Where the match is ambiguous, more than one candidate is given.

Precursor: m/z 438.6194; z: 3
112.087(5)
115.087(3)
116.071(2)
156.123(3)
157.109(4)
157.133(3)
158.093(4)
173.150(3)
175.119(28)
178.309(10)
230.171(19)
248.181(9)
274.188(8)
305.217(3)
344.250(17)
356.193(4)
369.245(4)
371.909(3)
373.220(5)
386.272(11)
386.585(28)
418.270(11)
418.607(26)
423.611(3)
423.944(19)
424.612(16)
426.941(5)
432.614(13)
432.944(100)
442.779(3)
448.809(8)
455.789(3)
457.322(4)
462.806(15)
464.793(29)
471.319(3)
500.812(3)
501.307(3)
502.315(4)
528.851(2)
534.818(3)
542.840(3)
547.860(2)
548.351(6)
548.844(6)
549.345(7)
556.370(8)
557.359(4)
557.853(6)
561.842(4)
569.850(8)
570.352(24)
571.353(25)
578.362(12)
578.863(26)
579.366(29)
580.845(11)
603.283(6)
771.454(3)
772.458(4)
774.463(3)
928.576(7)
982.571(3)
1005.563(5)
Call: [TMT6plex]-RPTK[TMT6plex]PTR (75%)
Neutral mass: 1312.836 Da
Ion assignments: 112.09 [immonium R-NH3] | 157.11 [y(1)-H2O] | 158.09 [y(1)-NH3] | 175.12 [y(1)] | 230.17 [intact tag] | 356.19 [y(3)-NH3] | 373.22 [y(3)] | 386.27 [b(1)] | 432.61 [parent-H2O³⁺] | 432.94 [parent-NH3³⁺] | 455.79 [y(6)-H2O²⁺] | 462.81 [b(4)-NH3²⁺] | 464.79 [y(6)²⁺] | 471.32 [b(4)²⁺] | 556.37 [internal PTK[TMT6plex]] | 928.58 [y(6)]

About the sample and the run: Species: Arabidopsis thaliana. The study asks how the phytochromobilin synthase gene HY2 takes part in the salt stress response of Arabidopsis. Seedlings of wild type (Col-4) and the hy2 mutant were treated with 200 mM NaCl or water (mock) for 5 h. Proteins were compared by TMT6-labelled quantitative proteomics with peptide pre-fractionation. Sample conditions: strain: Col-4; material: seedlings; genotype: wild type; medium: half-strength Murashige and Skoog, 1% sucrose, agar; fraction: 5. The peptides result from digestion with trypsin. Data were collected with HCD fragmentation on Orbitrap Fusion Lumos.